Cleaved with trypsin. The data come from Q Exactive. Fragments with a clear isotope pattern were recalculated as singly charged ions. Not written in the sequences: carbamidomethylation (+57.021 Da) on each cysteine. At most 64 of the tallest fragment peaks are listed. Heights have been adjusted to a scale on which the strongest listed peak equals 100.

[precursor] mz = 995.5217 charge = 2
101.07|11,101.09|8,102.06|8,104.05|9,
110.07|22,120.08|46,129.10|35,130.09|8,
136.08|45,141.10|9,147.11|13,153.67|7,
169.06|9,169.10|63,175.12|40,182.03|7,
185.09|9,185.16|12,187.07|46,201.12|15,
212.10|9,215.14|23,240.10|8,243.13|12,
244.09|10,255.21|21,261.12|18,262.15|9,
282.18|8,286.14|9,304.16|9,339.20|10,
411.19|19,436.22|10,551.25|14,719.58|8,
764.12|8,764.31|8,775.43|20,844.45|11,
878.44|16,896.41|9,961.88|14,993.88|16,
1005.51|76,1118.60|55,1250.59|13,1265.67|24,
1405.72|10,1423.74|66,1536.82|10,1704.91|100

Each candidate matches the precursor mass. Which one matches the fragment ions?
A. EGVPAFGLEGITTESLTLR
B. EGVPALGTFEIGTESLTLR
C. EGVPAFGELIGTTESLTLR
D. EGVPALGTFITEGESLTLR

D, sequence EGVPALGTFITEGESLTLR. Matched b and y ions stand at 5 for A, 8 for B, 5 for C and 10 for D.

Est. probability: 90%
Fragment annotation: a1 = 102.06; imm. F = 120.08; int. PA-CO = 141.10; b2-H2O = 169.06; int. PA = 169.10; y1 = 175.12; b2 = 187.07; int. SL = 201.12; int. IT = 215.14; int. PAL = 282.18; b3 = 286.14; int. PALG = 339.20; b5-H2O = 436.22; y7 = 775.43; y16-NH3^2 = 844.45; y9 = 1005.51; y10 = 1118.60; y11 = 1265.67; y13-H2O = 1405.72; y13 = 1423.74; y14 = 1536.82; y16 = 1704.91